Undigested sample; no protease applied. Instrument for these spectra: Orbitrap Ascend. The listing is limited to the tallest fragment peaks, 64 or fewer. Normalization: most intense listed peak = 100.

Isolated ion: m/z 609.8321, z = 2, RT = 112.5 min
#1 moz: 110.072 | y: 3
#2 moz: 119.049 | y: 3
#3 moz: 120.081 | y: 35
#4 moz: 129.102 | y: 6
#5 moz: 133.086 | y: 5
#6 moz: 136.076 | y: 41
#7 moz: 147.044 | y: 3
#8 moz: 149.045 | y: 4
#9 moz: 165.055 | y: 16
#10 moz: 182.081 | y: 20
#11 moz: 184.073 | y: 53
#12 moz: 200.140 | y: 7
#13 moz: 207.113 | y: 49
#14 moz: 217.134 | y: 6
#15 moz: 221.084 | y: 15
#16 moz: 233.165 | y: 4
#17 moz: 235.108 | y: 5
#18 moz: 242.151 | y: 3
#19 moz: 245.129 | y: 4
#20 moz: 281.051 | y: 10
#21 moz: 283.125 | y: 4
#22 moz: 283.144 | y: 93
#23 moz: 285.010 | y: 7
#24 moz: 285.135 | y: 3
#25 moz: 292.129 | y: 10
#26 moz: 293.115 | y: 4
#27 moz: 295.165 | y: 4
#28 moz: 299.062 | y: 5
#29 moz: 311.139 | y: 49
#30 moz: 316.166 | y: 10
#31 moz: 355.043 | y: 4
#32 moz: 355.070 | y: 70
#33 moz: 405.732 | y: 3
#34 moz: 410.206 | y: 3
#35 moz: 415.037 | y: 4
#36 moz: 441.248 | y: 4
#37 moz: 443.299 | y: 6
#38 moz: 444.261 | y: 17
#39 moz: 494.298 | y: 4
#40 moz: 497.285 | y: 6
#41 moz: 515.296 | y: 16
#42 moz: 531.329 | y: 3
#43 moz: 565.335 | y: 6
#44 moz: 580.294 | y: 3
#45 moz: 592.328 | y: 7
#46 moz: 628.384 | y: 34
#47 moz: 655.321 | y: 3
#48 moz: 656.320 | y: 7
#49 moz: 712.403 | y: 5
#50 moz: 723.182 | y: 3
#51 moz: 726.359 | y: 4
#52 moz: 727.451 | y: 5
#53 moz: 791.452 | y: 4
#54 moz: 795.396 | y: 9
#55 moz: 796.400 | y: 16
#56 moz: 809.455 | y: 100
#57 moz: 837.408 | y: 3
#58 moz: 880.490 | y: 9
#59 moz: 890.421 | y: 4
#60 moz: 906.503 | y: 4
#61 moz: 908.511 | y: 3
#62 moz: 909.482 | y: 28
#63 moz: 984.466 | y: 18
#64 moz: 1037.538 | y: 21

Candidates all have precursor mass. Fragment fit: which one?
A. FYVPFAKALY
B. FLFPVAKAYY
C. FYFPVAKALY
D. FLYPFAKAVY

FYVPFAKALY, listed as A. Compare the matched b and y ions: 8 for A, 1 for B, 6 for C and 1 for D.

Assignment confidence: 0.99
Peak identities: 120.081 F immonium, 136.076 Y immonium, 182.081 y1, 283.144 a2, 295.165 y2, 311.139 b2, 316.166 int PFA, 410.206 b3, 444.261 int PFAK, 494.298 y4, 515.296 int PFAKA, 565.335 y5, 628.384 int PFAKAL, 712.403 y6, 809.455 y7